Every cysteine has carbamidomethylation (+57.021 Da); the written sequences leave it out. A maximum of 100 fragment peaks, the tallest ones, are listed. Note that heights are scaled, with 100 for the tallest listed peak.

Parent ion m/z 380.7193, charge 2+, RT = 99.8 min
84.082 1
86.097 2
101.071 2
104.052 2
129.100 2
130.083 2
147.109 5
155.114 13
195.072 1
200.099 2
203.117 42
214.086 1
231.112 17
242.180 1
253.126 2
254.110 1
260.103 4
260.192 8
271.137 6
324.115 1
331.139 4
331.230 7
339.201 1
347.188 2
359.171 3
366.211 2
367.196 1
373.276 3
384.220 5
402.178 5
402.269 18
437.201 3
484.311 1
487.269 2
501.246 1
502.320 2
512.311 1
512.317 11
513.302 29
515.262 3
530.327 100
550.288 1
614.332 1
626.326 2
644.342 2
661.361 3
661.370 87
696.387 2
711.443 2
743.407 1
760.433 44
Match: VMQAALK
Probability: 0.99
Modified residues: none
Cleavages seen: 6 of 6
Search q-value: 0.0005
Annotated peaks: 530.327 [y5]; 661.370 [y6]; 760.433 [precursor]; 203.117 [a2]; 513.302 [y5-NH3]; 402.269 [y4]; 231.112 [b2]; 260.192 [y2]; 331.230 [y3]; 271.137 [int(QAA)]; 147.109 [y1]; 402.178 [int(MQAA)]; 384.220 [int(QAAL)]; 260.103 [int(MQ)]; 331.139 [int(MQA)]; 359.171 [b3]; 644.342 [y6-NH3]; 86.097 [imm(L/I)]; 129.100 [y1-H2O]; 101.071 [imm(Q)]; 104.052 [imm(M)]; 501.246 [b5]; 614.332 [b6]

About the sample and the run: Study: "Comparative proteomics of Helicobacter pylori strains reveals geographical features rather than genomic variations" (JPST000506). Conditions of this sample: organism: Helicobacter pylori. Proteolytic enzyme: trypsin.